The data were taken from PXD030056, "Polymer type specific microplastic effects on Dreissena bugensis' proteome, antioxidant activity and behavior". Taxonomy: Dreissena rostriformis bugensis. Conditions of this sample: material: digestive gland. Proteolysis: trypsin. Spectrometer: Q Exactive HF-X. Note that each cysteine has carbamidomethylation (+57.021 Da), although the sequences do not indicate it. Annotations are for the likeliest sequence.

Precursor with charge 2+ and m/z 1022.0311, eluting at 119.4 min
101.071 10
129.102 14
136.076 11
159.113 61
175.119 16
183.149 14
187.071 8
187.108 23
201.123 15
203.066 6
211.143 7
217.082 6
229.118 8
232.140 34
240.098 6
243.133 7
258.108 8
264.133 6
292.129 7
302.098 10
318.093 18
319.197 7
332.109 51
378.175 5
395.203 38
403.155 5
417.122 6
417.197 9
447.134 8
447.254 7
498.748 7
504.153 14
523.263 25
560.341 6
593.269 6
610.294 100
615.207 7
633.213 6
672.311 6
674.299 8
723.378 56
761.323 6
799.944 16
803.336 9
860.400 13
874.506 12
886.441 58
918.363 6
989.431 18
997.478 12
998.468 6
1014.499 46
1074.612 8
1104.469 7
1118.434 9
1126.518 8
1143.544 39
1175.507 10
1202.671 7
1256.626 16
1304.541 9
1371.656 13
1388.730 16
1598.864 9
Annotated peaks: 101.071 is Q immonium; 129.102 is y(1)-H2O; 201.123 is y(2)-NH3; 217.082 is b(2); 319.197 is y(3); 332.109 is b(3); 447.254 is y(4); 560.341 is y(5); 799.944 is y(15)++; 874.506 is y(8); 1074.612 is y(10); 1202.671 is y(11); 1388.730 is y(13); 1598.864 is y(15)
Suggested sequence: TDDIPIGEQTVSQVIQTAK (confident, 99%)
Modified residues: none | Elemental formula: C87H147N23O33 | Theoretical neutral mass: 2042.0532 Da | Share of listed intensity explained: 18% | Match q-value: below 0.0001 | Protein match: Coatomer subunit zeta (DPMN_074286, A0A9D4BDX8) | Residues: 150-168